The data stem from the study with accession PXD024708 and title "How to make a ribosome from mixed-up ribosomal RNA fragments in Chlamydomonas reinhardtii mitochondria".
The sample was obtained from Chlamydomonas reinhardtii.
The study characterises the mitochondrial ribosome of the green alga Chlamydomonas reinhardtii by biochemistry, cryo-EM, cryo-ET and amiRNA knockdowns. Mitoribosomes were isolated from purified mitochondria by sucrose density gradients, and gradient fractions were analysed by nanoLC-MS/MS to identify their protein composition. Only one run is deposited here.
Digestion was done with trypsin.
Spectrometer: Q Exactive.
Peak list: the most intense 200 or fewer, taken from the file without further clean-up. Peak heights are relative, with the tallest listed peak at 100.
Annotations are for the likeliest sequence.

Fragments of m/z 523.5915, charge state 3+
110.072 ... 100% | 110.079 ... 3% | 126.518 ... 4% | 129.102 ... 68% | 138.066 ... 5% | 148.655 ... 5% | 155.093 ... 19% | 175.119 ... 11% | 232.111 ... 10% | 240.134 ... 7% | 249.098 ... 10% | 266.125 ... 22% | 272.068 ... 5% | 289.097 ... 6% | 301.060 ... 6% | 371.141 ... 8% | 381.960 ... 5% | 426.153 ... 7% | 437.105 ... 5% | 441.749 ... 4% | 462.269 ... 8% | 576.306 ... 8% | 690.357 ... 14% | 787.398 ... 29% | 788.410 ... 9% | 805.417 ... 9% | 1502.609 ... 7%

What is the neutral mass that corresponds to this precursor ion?
It is 1567.753 Da, since (m/z − 1.00728) × 3 gives that value.

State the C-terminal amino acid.
Arginine [R].

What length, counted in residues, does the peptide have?
The peptide is 13 residues long.

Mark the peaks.
- 175.119: y1
- 462.269: y4
- 576.306: y5
- 690.357: y6
- 787.398: y7
- 266.125: b2
- 426.153: b3
- 249.098: b2-NH3
- 289.097: internal-QC[Carbamidomethyl]
- 110.072: H immonium

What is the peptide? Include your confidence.
HQC[Carbamidomethyl]VEKPNNSSIR (0.99)